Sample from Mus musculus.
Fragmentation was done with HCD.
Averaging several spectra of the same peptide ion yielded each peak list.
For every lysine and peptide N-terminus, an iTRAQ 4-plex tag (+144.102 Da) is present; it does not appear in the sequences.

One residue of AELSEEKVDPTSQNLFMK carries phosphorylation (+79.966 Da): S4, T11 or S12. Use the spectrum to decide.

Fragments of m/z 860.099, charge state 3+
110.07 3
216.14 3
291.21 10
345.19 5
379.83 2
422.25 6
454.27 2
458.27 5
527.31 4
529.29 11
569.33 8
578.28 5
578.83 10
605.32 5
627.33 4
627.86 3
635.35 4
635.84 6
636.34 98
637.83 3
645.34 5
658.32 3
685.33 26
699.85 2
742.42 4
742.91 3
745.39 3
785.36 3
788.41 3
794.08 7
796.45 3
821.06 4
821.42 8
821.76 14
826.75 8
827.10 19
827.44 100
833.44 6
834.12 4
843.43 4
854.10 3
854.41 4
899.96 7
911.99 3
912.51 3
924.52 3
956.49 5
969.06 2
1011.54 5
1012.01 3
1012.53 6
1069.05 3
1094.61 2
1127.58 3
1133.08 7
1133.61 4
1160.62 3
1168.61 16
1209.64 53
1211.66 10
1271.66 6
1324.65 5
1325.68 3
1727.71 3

Placement on S4 fits b9^2+ at 685.33, y9 at 1209.64 and y10 at 1324.65; placement on T11 does not. Checked against b9^2+ at 685.33, y9 at 1209.64 and y10 at 1324.65: S4 fits, no fit for S12. S4 carries the modification: AELS(ph)EEKVDPTSQNLFMK.

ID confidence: secure
Labelled peaks: 827.44 is prec-H3PO4^3+, 636.34 is b9-H3PO4^2+, 1209.64 is y9, 685.33 is b9^2+, 529.29 is b7-H3PO4^2+, 578.83 is b8-H3PO4^2+, 291.21 is y1, 569.33 is y3, 899.96 is b14-H3PO4^2+, 1133.08 is y17-H3PO4^2+, 422.25 is y2, 1012.53 is y15-H3PO4^2+ 13C, 1271.66 is b9-H3PO4, 1324.65 is y10, 605.32 is y9^2+, 458.27 is b3, 578.28 is b7^2+, 345.19 is b2, 1011.54 is y7, 956.49 is b15-H3PO4^2+, 854.41 is prec-NH3^3+, 796.45 is y5, 924.52 is y6, 854.10 is prec-H2O^3+, 1012.01 is y15-H3PO4^2+, 216.14 is b1